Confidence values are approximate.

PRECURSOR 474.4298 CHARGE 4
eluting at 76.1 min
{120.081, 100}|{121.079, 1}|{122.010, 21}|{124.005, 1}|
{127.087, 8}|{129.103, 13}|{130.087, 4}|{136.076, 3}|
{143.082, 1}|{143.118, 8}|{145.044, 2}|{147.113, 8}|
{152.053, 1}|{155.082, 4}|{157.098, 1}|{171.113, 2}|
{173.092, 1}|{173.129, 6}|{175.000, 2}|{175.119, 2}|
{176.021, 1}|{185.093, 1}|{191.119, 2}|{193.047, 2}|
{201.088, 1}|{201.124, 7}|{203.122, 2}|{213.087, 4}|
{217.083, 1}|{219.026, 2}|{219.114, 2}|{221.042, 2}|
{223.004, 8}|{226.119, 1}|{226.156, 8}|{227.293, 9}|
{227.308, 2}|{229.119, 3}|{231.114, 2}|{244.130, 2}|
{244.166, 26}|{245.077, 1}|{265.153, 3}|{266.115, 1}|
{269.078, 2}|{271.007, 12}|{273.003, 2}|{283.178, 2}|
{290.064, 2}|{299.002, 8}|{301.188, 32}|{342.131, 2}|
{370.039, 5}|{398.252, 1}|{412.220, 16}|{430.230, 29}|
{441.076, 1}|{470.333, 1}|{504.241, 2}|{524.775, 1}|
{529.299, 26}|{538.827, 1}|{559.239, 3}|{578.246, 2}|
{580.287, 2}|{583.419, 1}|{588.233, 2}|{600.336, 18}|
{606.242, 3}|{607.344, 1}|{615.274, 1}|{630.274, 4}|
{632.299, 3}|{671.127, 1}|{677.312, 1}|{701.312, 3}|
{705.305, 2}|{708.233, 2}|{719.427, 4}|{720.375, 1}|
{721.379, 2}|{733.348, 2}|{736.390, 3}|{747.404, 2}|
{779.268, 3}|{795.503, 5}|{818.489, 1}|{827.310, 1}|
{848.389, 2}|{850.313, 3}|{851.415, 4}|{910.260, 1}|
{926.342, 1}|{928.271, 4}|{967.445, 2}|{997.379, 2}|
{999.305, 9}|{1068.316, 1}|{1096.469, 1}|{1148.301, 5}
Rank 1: C[+45.9877]C[+45.9877]AADDKEAC[+45.9877]FAVEGPK [99%]
Modified residues: methylthio (MMTS) blocking on C1, methylthio (MMTS) blocking on C2 and methylthio (MMTS) blocking on C10 | Elemental formula: C75H119N19O26S6 | Precursor error: +0.2 ppm | Bonds covered: 13 of 16 | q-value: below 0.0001 | Protein match: Albumin (ALB, P02769) | Position in protein: 581-597 | Precursor neutral mass: 1893.690 Da | Residues the ladder does not order: K7-E8
Annotation:
147.113,y1
244.166,y2
301.188,y3
430.230,y4
529.299,y5
265.153,y5^2
600.336,y6
747.404,y7
967.445,y9
299.002,b2
370.039,b3
441.076,b4
671.127,b6
928.271,b8
999.305,b9
1148.301,b10
129.103,y1-18
130.087,y1-17
226.156,y2-18
283.178,y3-18
412.220,y4-18
910.260,b8-18
122.010,a1
271.007,a2
127.087,int(GP-28)
143.082,int(AA)
143.118,int(AV-28)
155.082,int(GP)
171.113,int(AV)
173.092,int(EA-28)
191.119,int(FA-28)
193.047,int(C[+45.9877]A-28)
201.088,int(EA)
201.124,int(VE-28)
219.114,int(FA)
221.042,int(C[+45.9877]A)
229.119,int(VE)
244.130,int(DK)
120.081,imm F

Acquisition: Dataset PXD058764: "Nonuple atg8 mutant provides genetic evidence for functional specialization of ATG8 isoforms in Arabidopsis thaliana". Material from Arabidopsis thaliana was analysed. Recorded for this sample: strain: Col-0; material: seedlings, 7-day-old; extract: streptavidin pull-down of biotinylated proteins, on-bead trypsin digest. Digestion: trypsin. Instrument: Orbitrap Exploris 480, HCD.